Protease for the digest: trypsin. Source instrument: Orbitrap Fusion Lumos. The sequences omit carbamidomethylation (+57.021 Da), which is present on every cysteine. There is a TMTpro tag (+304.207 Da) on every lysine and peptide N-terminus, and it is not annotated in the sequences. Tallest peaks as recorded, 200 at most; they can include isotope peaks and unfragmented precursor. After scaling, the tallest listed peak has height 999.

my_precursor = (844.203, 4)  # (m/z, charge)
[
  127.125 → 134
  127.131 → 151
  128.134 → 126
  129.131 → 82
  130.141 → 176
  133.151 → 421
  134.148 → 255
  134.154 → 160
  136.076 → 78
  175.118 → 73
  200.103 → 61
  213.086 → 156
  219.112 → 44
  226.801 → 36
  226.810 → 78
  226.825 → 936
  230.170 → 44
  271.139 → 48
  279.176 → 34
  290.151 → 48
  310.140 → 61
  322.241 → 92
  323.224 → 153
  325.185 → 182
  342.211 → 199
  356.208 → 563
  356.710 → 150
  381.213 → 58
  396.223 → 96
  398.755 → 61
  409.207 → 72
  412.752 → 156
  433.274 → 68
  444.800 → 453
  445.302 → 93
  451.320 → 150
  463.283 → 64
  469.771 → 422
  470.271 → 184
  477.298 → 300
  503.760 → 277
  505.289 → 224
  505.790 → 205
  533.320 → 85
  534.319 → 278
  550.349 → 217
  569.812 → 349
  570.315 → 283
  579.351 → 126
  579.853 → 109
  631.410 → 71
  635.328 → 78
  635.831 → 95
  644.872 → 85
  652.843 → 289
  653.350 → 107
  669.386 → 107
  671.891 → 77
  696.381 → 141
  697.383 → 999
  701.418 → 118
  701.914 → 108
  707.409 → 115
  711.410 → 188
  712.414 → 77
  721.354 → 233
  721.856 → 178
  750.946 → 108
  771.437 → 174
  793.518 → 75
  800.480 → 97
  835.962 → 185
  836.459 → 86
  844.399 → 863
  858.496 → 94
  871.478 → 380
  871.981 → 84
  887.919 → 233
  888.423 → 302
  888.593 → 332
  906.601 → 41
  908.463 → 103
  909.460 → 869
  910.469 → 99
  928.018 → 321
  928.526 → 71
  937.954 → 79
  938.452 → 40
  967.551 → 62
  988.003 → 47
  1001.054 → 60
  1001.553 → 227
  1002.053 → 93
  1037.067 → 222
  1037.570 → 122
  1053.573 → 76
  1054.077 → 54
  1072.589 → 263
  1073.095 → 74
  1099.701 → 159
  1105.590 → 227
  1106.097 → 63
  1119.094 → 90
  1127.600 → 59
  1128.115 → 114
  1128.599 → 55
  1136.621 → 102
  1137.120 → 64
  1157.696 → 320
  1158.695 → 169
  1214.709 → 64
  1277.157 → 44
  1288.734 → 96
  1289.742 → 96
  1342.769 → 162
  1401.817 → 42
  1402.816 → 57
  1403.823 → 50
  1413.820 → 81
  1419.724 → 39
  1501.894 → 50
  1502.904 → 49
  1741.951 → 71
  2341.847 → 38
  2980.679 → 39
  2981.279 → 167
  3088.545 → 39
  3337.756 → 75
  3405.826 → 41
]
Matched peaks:
- reporter, 127.13
- reporter, 127.13
- reporter, 128.13
- reporter, 129.13
- reporter, 130.14
- reporter, 133.15
- reporter, 134.15
- reporter, 134.15
- y3+++, 226.83
- b4++, 356.21
- b4++ M+1, 356.71
- b5++, 412.75
- y5++, 444.80
- y5++ M+1, 445.30
- y1+, 451.32
- b6++, 469.77
- b6++ M+1, 470.27
- b2+, 477.30
- b7++, 505.29
- b7++ M+1, 505.79
- b8++, 569.81
- b8++ M+1, 570.32
- y8++, 579.35
- y8++ M+1, 579.85
- b9++, 635.33
- b9++ M+1, 635.83
- y9++, 644.87
- y10++, 701.42
- y10++ M+1, 701.91
- b4+, 711.41
- b4+ M+1, 712.41
- b11++, 721.35
- b11++ M+1, 721.86
- y11++, 750.95
- y12++, 800.48
- b14++, 887.92
- b14++ M+1, 888.42
- y5+, 888.59
- y8+, 1157.70
- y8+ M+1, 1158.70
- y9+, 1288.73
- y9+ M+1, 1289.74
- y10+, 1401.82
- y10+ M+1, 1402.82
- y10+ M+2, 1403.82
Call: ATPHINAEMGDFADVVLMPGDPLRAK (confident, 99%)
Modified residues: only the fixed ones
Calculated monoisotopic mass: 3372.7819 Da
Explained intensity: 45%
Bond coverage: 16 of 25
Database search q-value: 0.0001
Precursor neutral mass: 3372.783 Da
Residues the ladder does not order: A1-T2, P3-H4, G10-D11, F12-D14, P19-D21, P22-L23, R24-A25